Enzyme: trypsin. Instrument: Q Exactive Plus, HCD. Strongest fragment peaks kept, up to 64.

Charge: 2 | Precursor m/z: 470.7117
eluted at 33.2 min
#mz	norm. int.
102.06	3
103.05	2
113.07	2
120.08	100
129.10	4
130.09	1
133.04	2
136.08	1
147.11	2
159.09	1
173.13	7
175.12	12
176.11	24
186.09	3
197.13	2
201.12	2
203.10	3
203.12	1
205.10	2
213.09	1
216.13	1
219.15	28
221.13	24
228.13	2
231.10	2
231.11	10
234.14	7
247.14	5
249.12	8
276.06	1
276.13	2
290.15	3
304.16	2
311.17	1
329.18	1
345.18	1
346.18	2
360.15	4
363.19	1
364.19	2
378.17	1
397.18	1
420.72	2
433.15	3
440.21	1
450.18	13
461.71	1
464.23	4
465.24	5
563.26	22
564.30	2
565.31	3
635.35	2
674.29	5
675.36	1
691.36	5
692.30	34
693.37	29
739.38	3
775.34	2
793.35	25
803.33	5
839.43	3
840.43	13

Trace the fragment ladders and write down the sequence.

The precursor at m/z 470.7117 with charge 2+ has a neutral mass of 939.409 Da.

y series (read from the C-terminus; start 19.018, water plus a proton):
y1 175.12: +156.10 = R
y2 290.15: +115.03 = D
y3 450.18: +160.03 = C(+57.02)
y4 563.26: +113.08 = L/I
y5 692.30: +129.04 = E
y6 793.35: +101.05 = T
Step from the final y ion to the whole peptide (MH+): 147.07 = F

Beginning at a proton (1.007), read the b ions from the N-terminus:
b2 249.12: +248.11 = maybe F + T; order not shown
b3 378.17: +129.05 = E

matched_peptide = FTELC[+57.0215]DR; calculated_mass = 939.412 Da. These steps cannot tell L from I.

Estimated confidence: almost certain, 99%
Peak annotations:
102.06: imm(E)
120.08: imm(F)
133.04: imm(C(cam))
175.12: y1
203.10: internal TE-CO
213.09: internal TE-H2O
221.13: a2
231.10: internal TE
231.11: b2-H2O
249.12: b2
276.06: internal C[+57.0215]D
290.15: y2
360.15: b3-H2O
378.17: b3
397.18: y6(2+)
433.15: y3-NH3
450.18: y3
461.71: p-H2O(2+)
563.26: y4
674.29: y5-H2O
692.30: y5
775.34: y6-H2O
793.35: y6
Probably co-isolated: VFGAVTESK (2+, m/z 469.25): y1 147.11, y2 234.14, b2 247.14, b3 304.16, y3 363.19, y4 464.23, y7 691.36